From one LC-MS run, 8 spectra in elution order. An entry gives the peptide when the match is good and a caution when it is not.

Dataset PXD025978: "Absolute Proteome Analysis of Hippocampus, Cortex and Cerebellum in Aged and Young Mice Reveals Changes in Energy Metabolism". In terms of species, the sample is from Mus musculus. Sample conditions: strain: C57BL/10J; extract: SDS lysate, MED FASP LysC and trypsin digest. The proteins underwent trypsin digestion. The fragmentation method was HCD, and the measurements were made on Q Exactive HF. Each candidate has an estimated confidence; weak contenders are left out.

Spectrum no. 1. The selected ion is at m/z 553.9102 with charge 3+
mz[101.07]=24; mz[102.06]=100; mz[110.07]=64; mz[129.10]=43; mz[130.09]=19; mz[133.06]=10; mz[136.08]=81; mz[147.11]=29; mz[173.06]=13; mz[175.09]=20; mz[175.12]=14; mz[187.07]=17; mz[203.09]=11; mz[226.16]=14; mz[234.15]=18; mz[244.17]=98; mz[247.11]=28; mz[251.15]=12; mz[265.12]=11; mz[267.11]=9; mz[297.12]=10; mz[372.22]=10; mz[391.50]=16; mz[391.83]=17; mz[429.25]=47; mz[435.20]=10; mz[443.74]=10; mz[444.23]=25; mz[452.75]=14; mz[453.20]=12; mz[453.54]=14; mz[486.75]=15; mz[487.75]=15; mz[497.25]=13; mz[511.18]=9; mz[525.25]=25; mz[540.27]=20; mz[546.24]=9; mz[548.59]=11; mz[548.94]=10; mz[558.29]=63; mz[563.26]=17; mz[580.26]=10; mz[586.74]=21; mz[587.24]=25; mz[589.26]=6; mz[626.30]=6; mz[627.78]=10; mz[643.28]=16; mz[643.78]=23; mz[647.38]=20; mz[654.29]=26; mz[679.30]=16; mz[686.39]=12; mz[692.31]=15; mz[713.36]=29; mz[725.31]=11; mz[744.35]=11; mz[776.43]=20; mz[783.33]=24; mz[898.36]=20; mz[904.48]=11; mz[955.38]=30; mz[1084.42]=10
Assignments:
  147.11 y1
  244.17 y2
  372.22 y3
  429.25 y4
  558.29 y5
  744.35 y7
  129.10 y1-18
  130.09 y1-17
  226.16 y2-18
  540.27 y5-18
  525.25 b4-18
  654.29 b5-18
  783.33 b6-18
  898.36 b7-18
  955.38 b8-18
  1084.42 b9-18
  102.06 a1
  265.12 a2
  173.06 int(DG)
  187.07 int(GE)
  251.15 int(LH)
  267.11 int(HE)
  101.07 imm. Q
  110.07 imm. H
  136.08 imm. Y
Assignment: EYLHEEDGEEGQPK
Confidence in the match: 90%
Alternative assignments: none found
Modifications: none
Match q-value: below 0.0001

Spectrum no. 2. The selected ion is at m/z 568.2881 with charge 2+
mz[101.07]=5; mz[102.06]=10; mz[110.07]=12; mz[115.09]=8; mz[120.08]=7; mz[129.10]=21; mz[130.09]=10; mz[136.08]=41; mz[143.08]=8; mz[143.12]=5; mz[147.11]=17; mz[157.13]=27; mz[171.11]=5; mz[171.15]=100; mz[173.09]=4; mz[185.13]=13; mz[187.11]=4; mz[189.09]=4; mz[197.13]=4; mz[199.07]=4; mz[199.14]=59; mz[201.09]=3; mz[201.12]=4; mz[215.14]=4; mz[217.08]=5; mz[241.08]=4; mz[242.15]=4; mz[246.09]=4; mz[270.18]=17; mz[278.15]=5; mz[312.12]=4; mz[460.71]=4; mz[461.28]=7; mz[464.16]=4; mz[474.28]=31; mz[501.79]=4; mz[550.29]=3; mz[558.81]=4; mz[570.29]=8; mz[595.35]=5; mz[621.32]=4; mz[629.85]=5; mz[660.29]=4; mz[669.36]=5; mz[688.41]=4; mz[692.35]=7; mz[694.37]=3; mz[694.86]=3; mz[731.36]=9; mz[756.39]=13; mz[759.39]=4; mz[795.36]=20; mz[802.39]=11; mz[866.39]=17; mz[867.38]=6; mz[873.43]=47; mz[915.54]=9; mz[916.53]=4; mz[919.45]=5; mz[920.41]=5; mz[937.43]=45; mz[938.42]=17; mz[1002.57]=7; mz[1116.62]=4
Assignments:
  147.11 y1
  278.15 y2
  474.28 y4
  621.32 y5
  692.35 y6
  795.36 y7
  866.39 y8
  937.43 y9
  199.14 b2
  270.18 b3
  129.10 y1-18
  130.09 y1-17
  731.36 y7-64
  873.43 y9-64
  920.41 y9-17
  460.71 y9-17^2
  171.15 a2
  115.09 int(AA-28)
  143.08 int(AA)
  143.12 int(VA-28)
  171.11 int(VA)
  197.13 int(PV)
  242.15 int(VAA)
  246.09 int(AAC)
Assignment: VVAACAM[Oxidation]PVMK
Confidence in the match: 99%
Alternative assignments: none found
Modifications: oxidation on M7
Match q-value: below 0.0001

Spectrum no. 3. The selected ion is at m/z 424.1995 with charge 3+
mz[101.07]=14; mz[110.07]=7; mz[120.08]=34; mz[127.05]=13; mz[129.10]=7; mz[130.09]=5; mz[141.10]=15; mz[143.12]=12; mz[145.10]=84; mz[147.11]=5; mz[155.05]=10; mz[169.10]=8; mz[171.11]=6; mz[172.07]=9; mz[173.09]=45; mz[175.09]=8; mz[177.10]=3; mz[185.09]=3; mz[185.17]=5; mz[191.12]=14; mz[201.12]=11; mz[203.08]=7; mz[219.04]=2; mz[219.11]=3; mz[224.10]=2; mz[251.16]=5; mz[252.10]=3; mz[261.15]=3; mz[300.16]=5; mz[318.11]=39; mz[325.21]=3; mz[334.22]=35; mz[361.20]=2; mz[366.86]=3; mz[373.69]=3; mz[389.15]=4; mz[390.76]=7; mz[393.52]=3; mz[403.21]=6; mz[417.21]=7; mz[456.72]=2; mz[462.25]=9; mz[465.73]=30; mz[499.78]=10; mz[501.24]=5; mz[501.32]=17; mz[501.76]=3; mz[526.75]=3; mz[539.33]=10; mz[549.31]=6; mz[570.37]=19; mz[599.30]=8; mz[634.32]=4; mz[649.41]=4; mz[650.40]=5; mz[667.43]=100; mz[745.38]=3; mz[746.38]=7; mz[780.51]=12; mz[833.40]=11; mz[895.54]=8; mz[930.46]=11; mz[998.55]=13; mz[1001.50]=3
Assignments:
  147.11 y1
  501.32 y4
  251.16 y4^2
  745.38 y6
  526.75 y9^2
  219.11 b2
  129.10 y1-18
  130.09 y1-17
  191.12 a2
  120.08 imm. F
Assignment: AFCGFEDPRTK
Confidence in the match: 85%
Alternative assignments: none found
Modifications: none
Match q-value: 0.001
Probable co-eluting peptide: GNPAPSFHWTR, charge 3, m/z 423.88; its peaks: b2 172.07, y3 462.25, y4 599.30, y5 746.38, y6 833.40, y7 930.46, y8 1001.50

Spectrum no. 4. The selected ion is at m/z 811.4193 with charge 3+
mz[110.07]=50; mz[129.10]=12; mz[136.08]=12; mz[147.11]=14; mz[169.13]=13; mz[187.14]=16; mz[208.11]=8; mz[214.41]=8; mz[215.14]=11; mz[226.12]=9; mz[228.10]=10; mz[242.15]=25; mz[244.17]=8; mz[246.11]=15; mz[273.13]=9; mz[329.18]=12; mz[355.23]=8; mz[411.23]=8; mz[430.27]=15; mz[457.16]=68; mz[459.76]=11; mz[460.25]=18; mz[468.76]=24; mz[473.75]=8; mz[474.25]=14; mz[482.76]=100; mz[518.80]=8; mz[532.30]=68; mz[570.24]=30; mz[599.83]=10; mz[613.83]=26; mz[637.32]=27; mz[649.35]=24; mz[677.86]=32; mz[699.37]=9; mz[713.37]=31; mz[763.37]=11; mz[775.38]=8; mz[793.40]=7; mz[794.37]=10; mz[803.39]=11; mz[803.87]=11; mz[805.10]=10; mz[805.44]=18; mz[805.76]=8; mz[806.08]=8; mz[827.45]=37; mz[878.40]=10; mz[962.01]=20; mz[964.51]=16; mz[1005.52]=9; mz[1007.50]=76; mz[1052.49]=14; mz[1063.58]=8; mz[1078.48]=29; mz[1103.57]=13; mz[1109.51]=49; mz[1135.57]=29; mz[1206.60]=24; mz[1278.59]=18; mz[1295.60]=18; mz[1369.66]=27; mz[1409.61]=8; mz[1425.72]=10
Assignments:
  147.11 y1
  411.23 y3
  637.32 y5
  1007.50 y9
  1135.57 y11
  1206.60 y12
  1369.66 y13
  803.39 y15^2
  827.45 b7
  964.51 b8
  482.76 b8^2
  1063.58 b9
  532.30 b9^2
  613.83 b10^2
  649.35 b11^2
  677.86 b12^2
  713.37 b13^2
  129.10 y1-18
  473.75 b8-18^2
  474.25 b8-17^2
  226.12 int(GAP)
  110.07 imm. H
  136.08 imm. Y
Assignment: QTARLWAHVYAGAPVSSPEYTK
Confidence in the match: 90%
Alternative assignments: none found
Modifications: none
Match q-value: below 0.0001

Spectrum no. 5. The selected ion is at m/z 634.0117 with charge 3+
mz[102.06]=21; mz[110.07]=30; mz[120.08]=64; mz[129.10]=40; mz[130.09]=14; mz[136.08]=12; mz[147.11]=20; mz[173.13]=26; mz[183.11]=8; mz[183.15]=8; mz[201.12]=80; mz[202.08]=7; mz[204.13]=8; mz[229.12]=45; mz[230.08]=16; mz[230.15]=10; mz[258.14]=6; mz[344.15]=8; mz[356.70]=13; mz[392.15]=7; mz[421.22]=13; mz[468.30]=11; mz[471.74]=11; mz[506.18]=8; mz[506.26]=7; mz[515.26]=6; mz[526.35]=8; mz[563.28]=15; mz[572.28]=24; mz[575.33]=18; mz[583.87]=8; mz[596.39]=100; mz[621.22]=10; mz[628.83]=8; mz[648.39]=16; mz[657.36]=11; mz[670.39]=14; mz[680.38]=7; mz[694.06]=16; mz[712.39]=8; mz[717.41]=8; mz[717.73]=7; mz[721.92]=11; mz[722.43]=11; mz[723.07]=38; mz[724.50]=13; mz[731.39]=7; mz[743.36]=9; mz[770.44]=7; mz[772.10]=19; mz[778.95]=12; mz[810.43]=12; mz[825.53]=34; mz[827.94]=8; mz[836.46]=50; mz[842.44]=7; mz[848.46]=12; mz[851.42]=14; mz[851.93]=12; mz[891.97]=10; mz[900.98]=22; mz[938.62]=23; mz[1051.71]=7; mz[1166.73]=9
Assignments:
  147.11 y1
  596.39 y5
  825.53 y7
  938.62 y8
  1051.71 y9
  526.35 y9^2
  1166.73 y10
  583.87 y10^2
  648.39 y11^2
  721.92 y12^2
  778.95 y13^2
  836.46 y14^2
  900.98 y15^2
  229.12 b2
  344.15 b3
  129.10 y1-18
  130.09 y1-17
  770.44 y13-17^2
  827.94 y14-17^2
  891.97 y15-18^2
  201.12 a2
  202.08 int(DN-28)
  230.08 int(DN)
  230.15 int(TK)
  392.15 int(FED)
  102.06 imm. E
  120.08 imm. F
  722.43 y12^2+i
Assignment: VEDNFEDIITKPPVRK
Confidence in the match: 99%
Alternative assignments: none found
Modifications: none
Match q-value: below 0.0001

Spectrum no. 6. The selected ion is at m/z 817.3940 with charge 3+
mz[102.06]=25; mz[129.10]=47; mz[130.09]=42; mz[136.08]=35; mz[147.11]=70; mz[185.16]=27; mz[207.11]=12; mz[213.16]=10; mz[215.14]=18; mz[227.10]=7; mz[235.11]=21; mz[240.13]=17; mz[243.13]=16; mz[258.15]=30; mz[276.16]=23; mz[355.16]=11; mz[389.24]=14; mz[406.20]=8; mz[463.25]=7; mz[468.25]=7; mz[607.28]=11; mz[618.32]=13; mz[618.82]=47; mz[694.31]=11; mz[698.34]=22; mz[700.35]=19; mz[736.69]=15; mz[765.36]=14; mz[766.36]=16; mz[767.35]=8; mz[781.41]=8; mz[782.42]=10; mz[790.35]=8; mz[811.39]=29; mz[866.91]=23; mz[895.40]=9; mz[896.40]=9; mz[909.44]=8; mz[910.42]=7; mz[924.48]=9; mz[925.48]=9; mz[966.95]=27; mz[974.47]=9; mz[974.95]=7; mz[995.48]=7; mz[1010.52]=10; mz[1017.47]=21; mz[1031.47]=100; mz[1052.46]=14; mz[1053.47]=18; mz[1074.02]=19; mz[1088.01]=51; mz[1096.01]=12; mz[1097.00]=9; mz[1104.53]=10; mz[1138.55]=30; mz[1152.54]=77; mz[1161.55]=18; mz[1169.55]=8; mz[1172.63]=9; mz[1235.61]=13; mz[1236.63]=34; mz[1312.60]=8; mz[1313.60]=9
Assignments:
  147.11 y1
  276.16 y2
  389.24 y3
  698.34 y16^3
  1104.53 y17^2
  736.69 y17^3
  243.13 b2
  866.91 b13^2
  966.95 b15^2
  1031.47 b16^2
  1088.01 b17^2
  1152.54 b18^2
  129.10 y1-18
  130.09 y1-17
  258.15 y2-18
  700.35 y6-18
  1096.01 y17-17^2
  215.14 a2
  811.39 prec-18^3
  102.06 imm. E
  136.08 imm. Y
Assignment: LEDSYRFQFFQRDAEELEK
Confidence in the match: 90%
Alternative assignments: none found
Modifications: none
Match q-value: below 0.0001

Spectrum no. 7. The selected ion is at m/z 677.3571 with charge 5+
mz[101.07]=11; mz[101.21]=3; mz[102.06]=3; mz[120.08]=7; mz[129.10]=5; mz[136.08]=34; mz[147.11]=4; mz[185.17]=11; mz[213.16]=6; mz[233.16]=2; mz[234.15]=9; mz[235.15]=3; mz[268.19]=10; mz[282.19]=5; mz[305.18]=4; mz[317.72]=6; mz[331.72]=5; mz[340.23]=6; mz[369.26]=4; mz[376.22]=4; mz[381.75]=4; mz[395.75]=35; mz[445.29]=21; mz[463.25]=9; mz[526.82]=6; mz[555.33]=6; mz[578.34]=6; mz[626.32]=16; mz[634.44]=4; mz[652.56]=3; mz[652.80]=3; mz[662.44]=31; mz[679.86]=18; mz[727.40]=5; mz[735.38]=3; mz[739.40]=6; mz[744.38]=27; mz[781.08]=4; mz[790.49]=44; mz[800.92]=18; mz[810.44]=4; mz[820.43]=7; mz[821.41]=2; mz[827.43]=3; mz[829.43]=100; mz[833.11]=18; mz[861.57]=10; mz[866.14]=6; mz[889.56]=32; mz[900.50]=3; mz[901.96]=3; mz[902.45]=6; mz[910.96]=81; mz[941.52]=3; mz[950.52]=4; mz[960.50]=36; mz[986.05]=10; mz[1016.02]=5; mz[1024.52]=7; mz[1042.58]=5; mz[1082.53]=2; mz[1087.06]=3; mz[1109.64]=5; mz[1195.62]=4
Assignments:
  147.11 y1
  727.40 y12^2
  1087.06 y18^2
  1082.53 b18^2
  129.10 y1-18
  445.29 b4-18
  101.07 imm. Q
  102.06 imm. E
  120.08 imm. F
  136.08 imm. Y
Assignment: IHVIEQTEFIDDQTFLPHRSTNLQPYIK
Confidence in the match: 50%
Alternative assignments: M[Oxidation]LPEPSLFSTVQLYRQSSKLYSSIFTGASK as its M+1 isotope (5%)
More than one sequence is compatible with the scan.

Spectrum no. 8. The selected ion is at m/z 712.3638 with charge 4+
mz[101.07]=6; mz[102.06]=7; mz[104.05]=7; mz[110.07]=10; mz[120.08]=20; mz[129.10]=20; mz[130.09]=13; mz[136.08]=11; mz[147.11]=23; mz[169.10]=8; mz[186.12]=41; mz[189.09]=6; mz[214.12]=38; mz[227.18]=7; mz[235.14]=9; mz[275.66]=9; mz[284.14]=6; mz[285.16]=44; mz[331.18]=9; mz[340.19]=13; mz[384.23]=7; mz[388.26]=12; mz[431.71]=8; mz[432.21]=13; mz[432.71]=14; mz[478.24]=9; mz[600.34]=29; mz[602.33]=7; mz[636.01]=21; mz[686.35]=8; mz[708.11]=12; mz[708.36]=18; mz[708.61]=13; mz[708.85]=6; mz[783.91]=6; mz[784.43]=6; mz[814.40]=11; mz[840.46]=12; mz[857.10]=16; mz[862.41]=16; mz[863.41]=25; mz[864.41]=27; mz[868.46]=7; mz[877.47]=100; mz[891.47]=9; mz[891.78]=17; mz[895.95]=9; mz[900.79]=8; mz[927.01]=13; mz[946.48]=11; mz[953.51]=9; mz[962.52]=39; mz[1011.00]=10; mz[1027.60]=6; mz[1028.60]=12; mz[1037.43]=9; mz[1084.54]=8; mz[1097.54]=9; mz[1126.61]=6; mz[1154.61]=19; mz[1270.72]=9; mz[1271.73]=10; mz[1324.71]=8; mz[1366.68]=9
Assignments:
  147.11 y1
  895.95 y15^2
  946.48 y16^2
  1011.00 y17^2
  1084.54 y18^2
  340.19 b6^2
  478.24 b8^2
  857.10 b22^3
  900.79 b23^3
  129.10 y1-18
  130.09 y1-17
  331.18 b6-18^2
  708.11 prec-17^4
  102.06 imm. E
  104.05 imm. M
  110.07 imm. H
  120.08 imm. F
  708.36 prec-17^4+i
  708.61 prec-17^4+2i
  708.85 prec-17^4+3i
Assignment: HRGNITFETMMEILRDRPSGINMK
Confidence in the match: 90%
Alternative assignments: none found
Modifications: none
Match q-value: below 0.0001